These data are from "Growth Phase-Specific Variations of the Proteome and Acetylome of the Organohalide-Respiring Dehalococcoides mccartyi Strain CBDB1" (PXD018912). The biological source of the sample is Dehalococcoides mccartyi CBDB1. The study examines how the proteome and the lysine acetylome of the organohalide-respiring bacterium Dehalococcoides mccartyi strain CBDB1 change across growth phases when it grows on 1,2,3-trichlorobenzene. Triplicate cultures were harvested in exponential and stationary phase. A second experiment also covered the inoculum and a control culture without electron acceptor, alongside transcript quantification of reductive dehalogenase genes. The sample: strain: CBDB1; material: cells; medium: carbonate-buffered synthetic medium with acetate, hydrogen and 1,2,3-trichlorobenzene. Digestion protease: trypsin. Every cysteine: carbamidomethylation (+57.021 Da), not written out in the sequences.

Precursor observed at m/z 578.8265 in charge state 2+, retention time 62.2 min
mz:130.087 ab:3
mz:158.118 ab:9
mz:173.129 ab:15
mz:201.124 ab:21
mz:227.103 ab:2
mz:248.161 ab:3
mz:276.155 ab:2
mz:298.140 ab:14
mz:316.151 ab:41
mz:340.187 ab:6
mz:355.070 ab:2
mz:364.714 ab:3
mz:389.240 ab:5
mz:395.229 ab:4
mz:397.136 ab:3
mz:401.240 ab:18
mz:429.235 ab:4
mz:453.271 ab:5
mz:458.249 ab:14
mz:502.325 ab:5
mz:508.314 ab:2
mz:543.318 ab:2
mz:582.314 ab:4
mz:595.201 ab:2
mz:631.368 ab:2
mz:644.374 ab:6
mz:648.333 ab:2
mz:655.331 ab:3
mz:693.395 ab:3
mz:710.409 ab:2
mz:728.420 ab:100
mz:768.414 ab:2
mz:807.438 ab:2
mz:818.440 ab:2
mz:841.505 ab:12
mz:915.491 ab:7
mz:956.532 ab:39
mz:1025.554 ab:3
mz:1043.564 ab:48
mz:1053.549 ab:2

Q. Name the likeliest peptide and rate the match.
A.
* ISDIPEIIEK - 0.99

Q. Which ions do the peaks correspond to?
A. 728.420: y6, 1043.564: y9, 316.151: b3, 956.532: y8, 201.124: b2, 401.240: a4, 173.129: a2, 298.140: b3-H2O, 841.505: y7, 340.187: int IPE, 389.240: y3, 453.271: int IPEI, 502.325: y4, 582.314: int PEIIE, 429.235: b4, 1025.554: y9-H2O, 130.087: y1-NH3, 364.714: y6 2+, 655.331: b6, 227.103: int PE, 276.155: y2, 631.368: y5, 710.409: y6-H2O, 768.414: b7

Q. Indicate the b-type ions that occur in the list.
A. b2, b3, b4, b6 and b7.

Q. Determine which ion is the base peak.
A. m/z 728.420 is y6: the last 6 residues (PEIIEK), charge 1+.